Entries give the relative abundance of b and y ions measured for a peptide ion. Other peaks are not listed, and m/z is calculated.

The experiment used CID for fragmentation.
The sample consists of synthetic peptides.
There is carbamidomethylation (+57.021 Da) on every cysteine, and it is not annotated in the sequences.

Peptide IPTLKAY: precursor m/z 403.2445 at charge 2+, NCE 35
182.0812=3 = y1
211.1441=8 = b2
298.1761=3 = y5++
312.1918=1 = b3
346.7025=100 = y6++
381.2133=3 = y3
494.2973=3 = y4
553.3708=2 = b5
595.3450=20 = y5
624.4079=2 = b6
692.3978=17 = y6

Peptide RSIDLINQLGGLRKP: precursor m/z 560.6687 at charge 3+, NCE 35
244.1656=2 = y2
285.6897=2 = y5++
293.1714=1 = b5++
314.2005=8 = y6++
349.7134=6 = b6++
357.2245=2 = b3
370.7425=7 = y7++
400.2667=4 = y3
406.7349=7 = b7++
434.7718=3 = y8++
470.7642=26 = b8++
472.2514=18 = b4
491.7932=15 = y9++
513.3508=8 = y4
527.3062=9 = b9++
548.3353=1 = y10++
570.3722=11 = y5
584.3276=1 = b11++
585.3355=40 = b5
604.8773=14 = y11++
627.3937=100 = y6
698.4196=49 = b6
718.9328=11 = y13++
740.4777=26 = y7
762.4489=3 = y14++
782.9677=54 = b14++
812.4625=12 = b7
868.5363=4 = y8
940.5211=25 = b8
982.5792=4 = y9
1053.6051=3 = b9

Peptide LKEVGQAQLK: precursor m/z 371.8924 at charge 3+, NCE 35
130.6021=3 = y2++
147.1128=7 = y1
186.1181=3 = b3++
230.1499=6 = y4++
242.1863=6 = b2
260.1969=8 = y2
264.1630=2 = b5++
294.1792=6 = y5++
322.6899=8 = y6++
328.1923=18 = b6++
363.7109=5 = b7++
388.2554=12 = y3
427.7402=8 = b8++
436.7455=3 = y8++
459.2926=53 = y4
470.2973=11 = b4
484.2822=4 = b9++
500.7929=100 = y9++
527.3188=6 = b5
587.3511=5 = y5
644.3726=2 = y6
655.3774=3 = b6

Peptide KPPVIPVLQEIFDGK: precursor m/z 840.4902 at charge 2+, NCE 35
319.1612=1 = y3
422.2762=1 = b4
466.2296=3 = y4
535.3602=8 = b5
579.3137=3 = y5
708.3563=1 = y6
727.9163=3 = y13++
731.4814=1 = b7
767.4374=2 = b14++
776.4427=100 = y14++
949.4989=2 = y8
972.6241=1 = b9
1101.6666=3 = b10
1145.6201=42 = y10
1214.7507=4 = b11
1258.7042=6 = y11
1357.7726=3 = y12
1361.8191=3 = b12
1454.8253=17 = y13
1476.8461=8 = b13
1533.8676=1 = b14
1551.8781=1 = y14

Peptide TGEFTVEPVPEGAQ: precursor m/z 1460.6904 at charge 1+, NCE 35
501.2303=53 = y5
600.2988=1 = y6
635.3035=5 = b6
697.3515=70 = y7
764.3461=8 = b7
826.3941=44 = y8
861.3989=5 = b8
925.4625=7 = y9
960.4673=100 = b9
1026.5103=6 = y10
1057.5200=1 = b10
1173.5786=6 = y11
1186.5626=23 = b11
1243.5841=9 = b12
1302.6212=3 = y12
1314.6212=71 = b13

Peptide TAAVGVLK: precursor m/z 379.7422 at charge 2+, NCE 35
147.1128=1 = y1
173.0921=34 = b2
244.1292=9 = b3
260.1969=2 = y2
329.2183=1 = y7++
343.1976=5 = b4
416.2867=16 = y4
515.3552=15 = y5
586.3923=100 = y6
612.3715=1 = b7
657.4294=5 = y7

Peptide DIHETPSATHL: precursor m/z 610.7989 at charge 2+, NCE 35
269.1608=8 = y2
366.1772=18 = b3
370.2085=3 = y3
441.2456=1 = y4
476.7222=1 = b9++
495.2198=23 = b4
496.7434=100 = y9++
528.2776=2 = y5
545.2516=27 = b10++
553.2855=34 = y10++
596.2675=22 = b5
625.3304=31 = y6
726.3781=34 = y7
851.3893=3 = b8
855.4207=30 = y8
952.4371=11 = b9
992.4796=3 = y9

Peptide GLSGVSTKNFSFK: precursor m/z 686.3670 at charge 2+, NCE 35
258.1448=3 = b3
294.1812=9 = y2
315.1663=5 = b4
381.2133=7 = y3
414.2347=15 = b5
436.2372=1 = y7++
479.7533=10 = y8++
496.2640=2 = b10++
501.2667=4 = b6
528.2817=10 = y4
529.2875=15 = y9++
539.7800=7 = b11++
557.7982=34 = y10++
601.3142=99 = y11++
602.3144=5 = b7
613.3142=5 = b12++
642.3246=38 = y5
657.8563=30 = y12++
730.4094=4 = b8
770.4196=13 = y6
844.4523=8 = b9
871.4672=24 = y7
958.4993=100 = y8
991.5208=11 = b10
1057.5676=11 = y9
1078.5527=11 = b11
1114.5891=9 = y10
1201.6212=11 = y11
1225.6212=12 = b12

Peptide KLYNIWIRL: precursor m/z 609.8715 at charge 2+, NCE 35
242.1863=10 = b2
288.2030=16 = y2
294.1868=3 = y4++
401.2871=18 = y3
405.2496=3 = b3
407.7503=2 = y6++
466.2737=4 = b7++
489.2820=3 = y7++
519.2925=4 = b4
544.3242=71 = b8++
545.8240=12 = y8++
587.3664=100 = y4
632.3766=15 = b5
700.4504=20 = y5
814.4934=42 = y6
818.4559=7 = b6
931.5400=11 = b7
977.5567=90 = y7
1090.6407=59 = y8